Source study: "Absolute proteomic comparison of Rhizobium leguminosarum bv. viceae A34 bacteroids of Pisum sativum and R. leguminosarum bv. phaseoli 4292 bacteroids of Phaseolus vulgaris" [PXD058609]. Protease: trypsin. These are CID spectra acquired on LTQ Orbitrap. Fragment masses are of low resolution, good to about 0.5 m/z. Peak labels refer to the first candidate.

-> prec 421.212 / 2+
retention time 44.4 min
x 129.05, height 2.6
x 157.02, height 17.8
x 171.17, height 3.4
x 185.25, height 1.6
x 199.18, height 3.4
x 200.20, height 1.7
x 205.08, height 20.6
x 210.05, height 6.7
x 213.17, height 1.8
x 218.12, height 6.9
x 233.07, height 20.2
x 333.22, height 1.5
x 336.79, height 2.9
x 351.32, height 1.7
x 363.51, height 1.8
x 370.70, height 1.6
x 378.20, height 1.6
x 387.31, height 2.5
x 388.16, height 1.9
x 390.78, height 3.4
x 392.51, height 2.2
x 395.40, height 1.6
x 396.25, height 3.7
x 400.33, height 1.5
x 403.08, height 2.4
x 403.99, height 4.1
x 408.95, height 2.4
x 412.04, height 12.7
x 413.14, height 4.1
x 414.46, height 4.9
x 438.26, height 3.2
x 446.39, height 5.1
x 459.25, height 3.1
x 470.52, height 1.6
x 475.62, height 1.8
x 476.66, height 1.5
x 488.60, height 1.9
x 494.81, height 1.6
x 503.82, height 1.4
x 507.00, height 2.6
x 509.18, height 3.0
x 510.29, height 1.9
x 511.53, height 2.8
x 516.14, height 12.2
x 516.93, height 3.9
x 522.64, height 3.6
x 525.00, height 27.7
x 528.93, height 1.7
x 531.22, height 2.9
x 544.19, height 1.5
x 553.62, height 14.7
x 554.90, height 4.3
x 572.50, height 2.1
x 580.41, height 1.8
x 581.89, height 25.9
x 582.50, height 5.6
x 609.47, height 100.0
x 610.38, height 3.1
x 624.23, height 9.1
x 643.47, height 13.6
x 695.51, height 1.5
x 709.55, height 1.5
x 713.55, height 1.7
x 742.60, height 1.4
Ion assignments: 218.12 (y(2)), 446.39 (y(4)), 609.47 (y(5)), 233.07 (b(2)), 396.25 (b(3)), 509.18 (b(4)), 624.23 (b(5)), 129.05 (y(1)-H2O), 205.08 (a(2)), 412.04 (p-H2O++), 610.38 (y(5) isotope)
Putative peptide: TMYLDAK
Match probability: 99%
Modifications: none
Molecular formula: C37H60N8O12S
Calculated monoisotopic mass: 840.4051 Da
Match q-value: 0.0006
Neutral mass: 840.409 Da
Order not fixed by the main ion series: T1-M2, A6-K7